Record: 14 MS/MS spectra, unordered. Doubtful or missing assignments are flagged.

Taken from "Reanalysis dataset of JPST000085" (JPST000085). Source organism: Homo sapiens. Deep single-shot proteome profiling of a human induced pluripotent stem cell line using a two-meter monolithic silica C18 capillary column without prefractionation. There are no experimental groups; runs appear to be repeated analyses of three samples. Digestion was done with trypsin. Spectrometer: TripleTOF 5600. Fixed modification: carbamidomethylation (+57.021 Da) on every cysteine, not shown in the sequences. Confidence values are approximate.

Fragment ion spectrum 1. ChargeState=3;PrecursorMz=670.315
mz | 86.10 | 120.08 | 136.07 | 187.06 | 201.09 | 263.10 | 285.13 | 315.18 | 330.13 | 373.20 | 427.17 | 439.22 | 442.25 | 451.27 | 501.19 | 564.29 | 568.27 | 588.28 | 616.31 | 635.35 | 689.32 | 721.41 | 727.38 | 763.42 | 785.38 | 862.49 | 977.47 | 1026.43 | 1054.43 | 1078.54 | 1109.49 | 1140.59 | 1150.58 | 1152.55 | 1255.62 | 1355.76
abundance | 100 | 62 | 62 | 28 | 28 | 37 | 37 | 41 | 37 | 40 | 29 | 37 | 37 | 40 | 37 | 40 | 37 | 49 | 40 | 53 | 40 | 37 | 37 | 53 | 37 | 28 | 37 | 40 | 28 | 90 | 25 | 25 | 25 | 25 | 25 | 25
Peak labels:
- 635.35: y5
- 763.42: y6
- 862.49: y7
- 1078.54: y9
- 501.19: b4
- 373.20: y6-H2O(2+)
- 86.10: Imm-L/I
- 136.07: Imm-Y
Peptide: (-17.03)-QYPEFPWTDVQAEIFR
Est. probability: 90%
Close rivals: none

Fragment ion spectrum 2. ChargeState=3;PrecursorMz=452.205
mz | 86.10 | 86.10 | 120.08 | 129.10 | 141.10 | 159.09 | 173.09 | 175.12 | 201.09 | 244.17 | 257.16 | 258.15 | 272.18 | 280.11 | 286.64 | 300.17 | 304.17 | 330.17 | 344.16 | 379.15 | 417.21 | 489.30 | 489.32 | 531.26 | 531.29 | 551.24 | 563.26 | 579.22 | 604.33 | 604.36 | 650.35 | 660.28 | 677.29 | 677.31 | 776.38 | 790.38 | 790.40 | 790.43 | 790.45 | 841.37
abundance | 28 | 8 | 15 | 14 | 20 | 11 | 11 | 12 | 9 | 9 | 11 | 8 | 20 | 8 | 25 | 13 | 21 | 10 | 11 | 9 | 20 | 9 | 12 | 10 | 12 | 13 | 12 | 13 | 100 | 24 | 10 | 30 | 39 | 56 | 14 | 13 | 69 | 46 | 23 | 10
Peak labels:
- 175.12: y1
- 304.17: y2
- 563.26: y4
- 677.31: y5
- 776.38: y6
- 201.09: b2
- 579.22: b5
- 660.28: b6-H2O
- 173.09: a2
- 379.15: internal-ACF
- 120.08: Imm-F
Peptide: AEACFVNCVER
Est. probability: 90%
Close rivals: none

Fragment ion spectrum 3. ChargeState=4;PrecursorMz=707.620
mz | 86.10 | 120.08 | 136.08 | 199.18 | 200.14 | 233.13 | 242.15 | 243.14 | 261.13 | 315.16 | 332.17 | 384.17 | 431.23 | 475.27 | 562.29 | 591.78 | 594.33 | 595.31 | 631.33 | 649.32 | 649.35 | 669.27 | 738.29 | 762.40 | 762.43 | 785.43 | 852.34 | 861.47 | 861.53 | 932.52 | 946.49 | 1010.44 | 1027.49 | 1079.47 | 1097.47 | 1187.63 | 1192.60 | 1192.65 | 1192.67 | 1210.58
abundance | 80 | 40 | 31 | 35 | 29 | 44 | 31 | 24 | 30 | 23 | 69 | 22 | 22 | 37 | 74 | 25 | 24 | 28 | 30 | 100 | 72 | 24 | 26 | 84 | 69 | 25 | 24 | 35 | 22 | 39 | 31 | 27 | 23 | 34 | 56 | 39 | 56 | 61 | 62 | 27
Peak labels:
- 475.27: y4
- 562.29: y5
- 649.32: y6
- 861.47: y8
- 932.52: y9
- 1192.65: y11
- 332.17: b6(2+)
- 1010.44: b9
- 1097.47: b10
- 1079.47: b10-H2O
- 200.14: a2
- 242.15: internal-LGA
- 431.23: internal-PYAV
- 86.10: Imm-L/I
Peptide: NLNPHSTMDSILGALAPYAVLSSSNVR
Est. probability: 90%
Close rivals: none

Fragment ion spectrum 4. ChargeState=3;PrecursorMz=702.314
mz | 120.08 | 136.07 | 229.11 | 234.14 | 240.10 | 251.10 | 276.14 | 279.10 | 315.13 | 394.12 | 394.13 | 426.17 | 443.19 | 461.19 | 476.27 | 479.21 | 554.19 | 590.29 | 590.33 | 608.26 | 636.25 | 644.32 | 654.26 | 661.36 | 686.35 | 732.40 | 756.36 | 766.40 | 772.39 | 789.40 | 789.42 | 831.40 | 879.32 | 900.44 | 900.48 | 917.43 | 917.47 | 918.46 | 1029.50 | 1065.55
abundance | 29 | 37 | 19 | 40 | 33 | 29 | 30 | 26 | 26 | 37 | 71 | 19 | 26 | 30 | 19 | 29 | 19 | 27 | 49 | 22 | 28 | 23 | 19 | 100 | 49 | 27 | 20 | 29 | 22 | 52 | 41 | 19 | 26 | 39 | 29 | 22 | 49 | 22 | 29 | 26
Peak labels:
- 476.27: y4
- 661.36: y6
- 789.42: y7
- 917.47: y8
- 279.10: b2
- 394.13: b3
- 636.25: b5
- 644.32: y6-NH3
- 772.39: y7-NH3
- 900.44: y8-NH3
- 251.10: a2
- 608.26: a5
- 120.08: Imm-F
Peptide: YDDIEGANYFQQANELSK
Est. probability: 90%
Close rivals: none

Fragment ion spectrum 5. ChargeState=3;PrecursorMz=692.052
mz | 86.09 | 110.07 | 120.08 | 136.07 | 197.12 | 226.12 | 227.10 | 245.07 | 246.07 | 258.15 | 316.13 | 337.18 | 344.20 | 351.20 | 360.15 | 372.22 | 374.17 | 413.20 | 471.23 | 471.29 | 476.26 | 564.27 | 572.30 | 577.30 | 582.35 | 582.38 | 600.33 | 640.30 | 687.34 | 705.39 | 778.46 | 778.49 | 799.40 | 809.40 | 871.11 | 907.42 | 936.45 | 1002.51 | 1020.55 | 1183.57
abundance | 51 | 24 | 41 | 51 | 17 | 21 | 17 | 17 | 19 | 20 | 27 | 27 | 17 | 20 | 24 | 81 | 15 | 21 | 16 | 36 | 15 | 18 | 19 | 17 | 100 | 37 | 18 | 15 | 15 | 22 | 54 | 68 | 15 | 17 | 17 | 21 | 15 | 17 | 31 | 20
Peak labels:
- 582.35: y5
- 778.49: y7
- 1020.55: b9
- 258.15: y2-NH3
- 360.15: internal-FDP
- 86.09: Imm-L/I
Peptide: VSITFDPFLYLPVPLPQK
Est. probability: 60%
Close rivals: other [40%]

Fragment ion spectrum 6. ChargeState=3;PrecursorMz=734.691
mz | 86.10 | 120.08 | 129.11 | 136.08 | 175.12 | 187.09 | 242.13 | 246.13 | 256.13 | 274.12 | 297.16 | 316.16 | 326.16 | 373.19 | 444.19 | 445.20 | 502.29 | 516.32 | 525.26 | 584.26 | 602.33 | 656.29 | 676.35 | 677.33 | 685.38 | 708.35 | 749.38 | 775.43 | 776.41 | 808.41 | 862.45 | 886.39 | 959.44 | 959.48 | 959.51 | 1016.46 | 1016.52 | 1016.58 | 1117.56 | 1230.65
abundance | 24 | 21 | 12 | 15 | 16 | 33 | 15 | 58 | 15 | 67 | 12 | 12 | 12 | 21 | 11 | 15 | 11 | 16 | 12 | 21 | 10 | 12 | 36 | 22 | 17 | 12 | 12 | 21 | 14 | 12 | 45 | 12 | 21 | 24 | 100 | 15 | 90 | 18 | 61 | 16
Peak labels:
- 175.12: y1
- 676.35: y5
- 775.43: y6
- 862.45: y7
- 959.48: y8
- 1016.52: y9
- 1117.56: y10
- 1230.65: y11
- 274.12: b2
- 373.19: b3
- 246.13: a2
- 86.10: Imm-L/I
- 136.08: Imm-Y
Peptide: SWVFDSYSLTGPSVCELVR
Est. probability: 99%
Close rivals: none

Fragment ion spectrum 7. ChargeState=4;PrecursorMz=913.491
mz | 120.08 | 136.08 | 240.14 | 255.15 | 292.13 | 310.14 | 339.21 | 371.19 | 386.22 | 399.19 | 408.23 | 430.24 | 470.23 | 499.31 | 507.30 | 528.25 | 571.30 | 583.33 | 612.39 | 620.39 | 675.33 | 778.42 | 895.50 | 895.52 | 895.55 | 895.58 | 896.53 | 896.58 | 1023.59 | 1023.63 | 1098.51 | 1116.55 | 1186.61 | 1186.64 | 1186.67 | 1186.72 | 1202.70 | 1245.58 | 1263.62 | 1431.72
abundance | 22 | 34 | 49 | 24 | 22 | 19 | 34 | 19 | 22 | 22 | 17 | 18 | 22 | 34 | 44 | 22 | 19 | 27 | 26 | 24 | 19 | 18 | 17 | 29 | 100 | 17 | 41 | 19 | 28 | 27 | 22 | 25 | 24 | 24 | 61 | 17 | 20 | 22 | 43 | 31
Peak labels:
- 386.22: y3
- 499.31: y4
- 612.39: y5
- 895.55: y8
- 1186.67: y10
- 571.30: b5
- 1116.55: b10
- 1263.62: b11
- 1431.72: b13
- 255.15: y2-NH3
- 240.14: internal-APA
- 292.13: internal-YQ
- 399.19: internal-PTEA
- 470.23: internal-PTEAA
- 507.30: internal-PAPAAV
- 136.08: Imm-Y
Peptide: LPCLSPPSYTFPAPAAVIPTEAAIYQPSVILNPR
Est. probability: 90%
Close rivals: none

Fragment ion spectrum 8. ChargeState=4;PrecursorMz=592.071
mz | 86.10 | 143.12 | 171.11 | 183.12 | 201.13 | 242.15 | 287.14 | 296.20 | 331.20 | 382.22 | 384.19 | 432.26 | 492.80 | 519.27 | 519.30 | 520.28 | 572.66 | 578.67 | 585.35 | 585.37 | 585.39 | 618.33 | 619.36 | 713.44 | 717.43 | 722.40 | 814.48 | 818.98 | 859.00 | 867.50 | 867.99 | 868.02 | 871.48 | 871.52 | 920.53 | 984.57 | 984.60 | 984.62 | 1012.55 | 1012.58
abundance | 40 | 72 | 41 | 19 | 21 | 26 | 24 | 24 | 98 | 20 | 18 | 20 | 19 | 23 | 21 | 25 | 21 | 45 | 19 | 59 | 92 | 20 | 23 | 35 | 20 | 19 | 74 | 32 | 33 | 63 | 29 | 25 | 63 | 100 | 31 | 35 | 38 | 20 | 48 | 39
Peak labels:
- 331.20: y3
- 519.27: y5
- 717.43: y7
- 814.48: y8
- 1012.55: y10
- 818.98: y16(2+)
- 867.50: y17(2+)
- 578.67: y17(3+)
- 171.11: b2
- 242.15: b3
- 859.00: y17-NH3(2+)
- 143.12: a2
- 86.10: Imm-L/I
Peptide: GIASTSDPPTANIKPTPVVSTPSK
Est. probability: 90%
Close rivals: none

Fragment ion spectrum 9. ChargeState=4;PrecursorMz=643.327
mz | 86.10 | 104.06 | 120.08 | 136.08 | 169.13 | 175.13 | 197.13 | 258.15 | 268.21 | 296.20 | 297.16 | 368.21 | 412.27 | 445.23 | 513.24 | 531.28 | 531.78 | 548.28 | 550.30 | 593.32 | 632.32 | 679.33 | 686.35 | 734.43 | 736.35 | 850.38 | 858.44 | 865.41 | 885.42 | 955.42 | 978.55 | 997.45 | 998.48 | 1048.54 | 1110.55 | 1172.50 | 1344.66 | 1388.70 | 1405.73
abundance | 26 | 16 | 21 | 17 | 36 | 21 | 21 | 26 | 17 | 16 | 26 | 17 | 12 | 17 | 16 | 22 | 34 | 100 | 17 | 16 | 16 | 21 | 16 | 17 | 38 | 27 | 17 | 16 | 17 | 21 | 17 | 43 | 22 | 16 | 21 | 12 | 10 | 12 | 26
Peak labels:
- 548.28: y4
- 679.33: y5
- 736.35: y6
- 850.38: y7
- 997.45: y8
- 1110.55: y9
- 1405.73: y12
- 955.42: b9
- 1388.70: y12-NH3
- 1344.66: b13-NH3
- 104.06: Imm-M
- 120.08: Imm-F
- 136.08: Imm-Y
Peptide: GYYEQTGVGPLPVVLFNGMPFER
Est. probability: 90%
Close rivals: none

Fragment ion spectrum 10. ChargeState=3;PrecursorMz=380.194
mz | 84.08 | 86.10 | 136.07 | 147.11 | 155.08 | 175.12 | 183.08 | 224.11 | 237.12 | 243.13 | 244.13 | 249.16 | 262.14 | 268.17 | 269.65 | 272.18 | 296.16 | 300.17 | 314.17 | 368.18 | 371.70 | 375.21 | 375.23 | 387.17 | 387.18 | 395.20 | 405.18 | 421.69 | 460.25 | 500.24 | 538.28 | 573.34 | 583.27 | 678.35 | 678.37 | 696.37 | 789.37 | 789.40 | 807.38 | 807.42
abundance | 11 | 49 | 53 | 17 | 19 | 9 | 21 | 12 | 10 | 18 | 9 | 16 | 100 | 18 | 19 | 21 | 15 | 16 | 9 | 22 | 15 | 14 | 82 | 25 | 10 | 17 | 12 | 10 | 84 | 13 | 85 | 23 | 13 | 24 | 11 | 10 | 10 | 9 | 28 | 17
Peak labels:
- 147.11: y1
- 262.14: y2
- 375.23: y3
- 538.28: y4
- 269.65: y4(2+)
- 696.37: y6
- 314.17: b3
- 500.24: b5
- 244.13: y2-H2O
- 678.35: y6-H2O
- 807.38: y7-H2O
- 183.08: b2-H2O
- 296.16: b3-H2O
- 583.27: b6-H2O
- 243.13: internal-IE
- 84.08: Imm-K-NH3
- 86.10: Imm-L/I
- 136.07: Imm-Y
Peptide: EAIEGTYIDK
Est. probability: 99%
Close rivals: none

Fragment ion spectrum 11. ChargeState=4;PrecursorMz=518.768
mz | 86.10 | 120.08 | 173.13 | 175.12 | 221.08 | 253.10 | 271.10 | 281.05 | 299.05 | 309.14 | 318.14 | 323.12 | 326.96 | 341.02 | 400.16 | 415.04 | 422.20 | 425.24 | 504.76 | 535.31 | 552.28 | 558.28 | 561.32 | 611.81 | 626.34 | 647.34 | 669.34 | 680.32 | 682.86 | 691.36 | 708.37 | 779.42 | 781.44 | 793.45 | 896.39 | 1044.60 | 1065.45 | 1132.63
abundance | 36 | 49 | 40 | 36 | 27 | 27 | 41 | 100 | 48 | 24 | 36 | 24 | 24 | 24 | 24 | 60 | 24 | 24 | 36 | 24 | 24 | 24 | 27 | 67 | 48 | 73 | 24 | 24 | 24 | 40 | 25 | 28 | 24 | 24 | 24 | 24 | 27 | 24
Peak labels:
- 175.12: y1
- 504.76: y8(2+)
- 611.81: y10(2+)
- 647.34: y11(2+)
- 682.86: y12(2+)
- 708.37: b7
- 173.13: a2
- 120.08: Imm-F
Peptide: SLASVSYAAVDFFRPSAQR
Est. probability: 90%
Close rivals: none

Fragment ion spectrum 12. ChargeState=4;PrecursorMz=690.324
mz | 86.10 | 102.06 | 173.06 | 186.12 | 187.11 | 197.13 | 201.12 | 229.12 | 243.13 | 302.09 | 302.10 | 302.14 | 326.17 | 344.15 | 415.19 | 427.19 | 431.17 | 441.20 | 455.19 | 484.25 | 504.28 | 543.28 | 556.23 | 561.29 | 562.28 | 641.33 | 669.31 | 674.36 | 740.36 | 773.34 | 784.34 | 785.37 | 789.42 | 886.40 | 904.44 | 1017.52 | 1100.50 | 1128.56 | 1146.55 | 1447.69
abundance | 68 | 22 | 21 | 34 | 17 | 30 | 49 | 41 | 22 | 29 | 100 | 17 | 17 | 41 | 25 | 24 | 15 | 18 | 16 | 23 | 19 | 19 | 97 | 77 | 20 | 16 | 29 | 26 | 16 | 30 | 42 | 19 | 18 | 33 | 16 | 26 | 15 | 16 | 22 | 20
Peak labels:
- 504.28: y4
- 561.29: y5
- 674.36: y6
- 789.42: y7
- 904.44: y8
- 1017.52: y9
- 1146.55: y10
- 1447.69: y13
- 173.06: b2
- 302.10: b3
- 415.19: b4
- 740.36: b7
- 243.13: y2-H2O
- 543.28: y5-H2O
- 886.40: y8-H2O
- 1128.56: y10-H2O
- 186.12: internal-GK
- 197.13: internal-PV
- 201.12: internal-LS
- 229.12: internal-VE
- 326.17: internal-PVE
- 344.15: internal-VED
- 556.23: internal-PVEDD
- 669.31: internal-PVEDDI
- 86.10: Imm-L/I
Peptide: DGELPVEDDIDLSDVELDDLGKDEL
Est. probability: 90%
Close rivals: none

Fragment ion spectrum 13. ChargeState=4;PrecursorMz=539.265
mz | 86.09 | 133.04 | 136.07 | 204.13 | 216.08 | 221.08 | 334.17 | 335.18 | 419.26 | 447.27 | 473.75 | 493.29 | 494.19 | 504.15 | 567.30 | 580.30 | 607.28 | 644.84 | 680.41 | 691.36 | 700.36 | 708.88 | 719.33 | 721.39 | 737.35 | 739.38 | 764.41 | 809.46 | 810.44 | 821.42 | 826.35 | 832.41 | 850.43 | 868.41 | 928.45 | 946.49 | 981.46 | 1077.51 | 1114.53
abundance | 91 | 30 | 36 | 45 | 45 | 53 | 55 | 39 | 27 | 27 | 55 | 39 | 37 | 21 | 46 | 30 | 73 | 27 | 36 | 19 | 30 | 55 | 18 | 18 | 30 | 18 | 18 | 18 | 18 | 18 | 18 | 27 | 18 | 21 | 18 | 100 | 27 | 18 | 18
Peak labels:
- 204.13: y2
- 567.30: y5
- 680.41: y6
- 946.49: y8
- 473.75: y8(2+)
- 708.88: y12(2+)
- 334.17: b3
- 607.28: b5
- 700.36: y12-NH3(2+)
- 86.09: Imm-L/I
- 133.04: Imm-C(cam)
- 136.07: Imm-Y
Peptide: YGIICMEDLIHEIYTVGK
Est. probability: 90%
Close rivals: none

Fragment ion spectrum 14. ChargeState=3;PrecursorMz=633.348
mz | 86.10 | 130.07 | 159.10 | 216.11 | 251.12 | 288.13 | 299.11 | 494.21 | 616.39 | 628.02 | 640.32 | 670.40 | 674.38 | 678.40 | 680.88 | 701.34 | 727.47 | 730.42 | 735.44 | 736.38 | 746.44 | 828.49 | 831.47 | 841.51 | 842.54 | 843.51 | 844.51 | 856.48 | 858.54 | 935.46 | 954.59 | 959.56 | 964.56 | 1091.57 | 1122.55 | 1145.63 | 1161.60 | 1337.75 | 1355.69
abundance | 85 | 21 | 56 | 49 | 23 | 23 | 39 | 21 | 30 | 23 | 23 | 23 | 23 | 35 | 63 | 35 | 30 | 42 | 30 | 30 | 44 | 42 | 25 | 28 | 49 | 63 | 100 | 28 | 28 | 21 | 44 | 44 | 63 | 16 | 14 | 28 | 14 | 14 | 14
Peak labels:
- 616.39: y5
- 959.56: y8
- 1145.63: y9
- 678.40: y11(2+)
- 856.48: y14(2+)
- 640.32: b5
- 1337.75: y11-H2O
- 736.38: b6-NH3
Peptide: WENLPLWTLEEALRK
Est. probability: 90%
Close rivals: none